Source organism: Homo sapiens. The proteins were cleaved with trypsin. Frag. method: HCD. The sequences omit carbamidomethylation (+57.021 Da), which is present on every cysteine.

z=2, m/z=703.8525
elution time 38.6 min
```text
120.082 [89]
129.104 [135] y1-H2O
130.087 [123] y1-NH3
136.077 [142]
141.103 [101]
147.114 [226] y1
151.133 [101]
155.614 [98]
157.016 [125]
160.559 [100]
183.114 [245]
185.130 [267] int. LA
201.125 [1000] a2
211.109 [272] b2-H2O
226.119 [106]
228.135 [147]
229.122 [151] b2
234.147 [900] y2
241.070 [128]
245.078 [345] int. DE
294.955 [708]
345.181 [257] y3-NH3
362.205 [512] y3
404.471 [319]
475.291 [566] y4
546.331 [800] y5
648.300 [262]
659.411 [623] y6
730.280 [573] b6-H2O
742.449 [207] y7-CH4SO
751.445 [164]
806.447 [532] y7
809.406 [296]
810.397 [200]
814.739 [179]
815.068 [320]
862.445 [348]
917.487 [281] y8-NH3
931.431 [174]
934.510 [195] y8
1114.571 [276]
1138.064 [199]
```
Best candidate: EVDEQM[+15.9949]LAIQSK
Est. probability: 0.90
Elemental formula: C58H99N15O23S; Calculated monoisotopic mass: 1405.6759 Da; Measured neutral mass: 1405.690 Da; Residues the ladder does not order: E1-V2, D3-E4